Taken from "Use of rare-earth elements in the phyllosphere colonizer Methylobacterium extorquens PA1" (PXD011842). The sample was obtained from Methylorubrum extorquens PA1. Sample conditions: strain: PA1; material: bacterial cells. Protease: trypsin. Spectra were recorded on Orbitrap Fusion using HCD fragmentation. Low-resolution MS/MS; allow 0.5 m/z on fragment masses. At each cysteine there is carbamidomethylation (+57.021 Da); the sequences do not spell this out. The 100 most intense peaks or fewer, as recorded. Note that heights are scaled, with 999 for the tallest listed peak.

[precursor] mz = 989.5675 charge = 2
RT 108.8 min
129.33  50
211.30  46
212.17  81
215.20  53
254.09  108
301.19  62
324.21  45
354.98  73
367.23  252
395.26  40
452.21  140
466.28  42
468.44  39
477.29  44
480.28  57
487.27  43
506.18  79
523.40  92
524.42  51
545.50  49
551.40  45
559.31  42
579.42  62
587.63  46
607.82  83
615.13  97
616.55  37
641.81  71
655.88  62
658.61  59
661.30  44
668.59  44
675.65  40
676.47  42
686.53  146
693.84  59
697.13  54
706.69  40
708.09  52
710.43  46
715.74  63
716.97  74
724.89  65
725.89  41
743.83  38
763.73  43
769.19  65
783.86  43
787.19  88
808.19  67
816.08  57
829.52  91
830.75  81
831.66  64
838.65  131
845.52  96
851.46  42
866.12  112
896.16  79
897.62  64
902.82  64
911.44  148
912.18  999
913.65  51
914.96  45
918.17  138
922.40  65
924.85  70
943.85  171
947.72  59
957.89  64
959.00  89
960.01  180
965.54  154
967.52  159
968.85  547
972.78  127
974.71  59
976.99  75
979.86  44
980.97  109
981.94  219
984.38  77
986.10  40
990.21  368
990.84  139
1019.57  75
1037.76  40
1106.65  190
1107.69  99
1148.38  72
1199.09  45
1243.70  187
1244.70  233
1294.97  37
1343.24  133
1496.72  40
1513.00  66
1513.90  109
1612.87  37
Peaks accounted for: 468.44 -> y4+, 615.13 -> y5+ +F, 686.53 -> y6+ +A, 1019.57 -> y9+ +SFV, 1106.65 -> y10+ +S, 1243.70 -> y11+ +H, 1513.00 -> y14+ +GLV, 911.44 -> y17++ +PLV, 254.09 -> b2+ +[Carbamyl]-LP, 367.23 -> b3+ +L, 466.28 -> b4+ +V, 523.40 -> b5+ +G, 1107.69 -> y10+ iso1
Match: [Carbamyl]-LPLVGLVHSSFVAFPVPR
Probability correct: 90%
PTMs: carbamylation on the N-terminus
Calculated monoisotopic mass: 1977.1200 Da
Error: +0.2 ppm
Cleavages seen: 11 of 17
Measured neutral mass: 1977.120 Da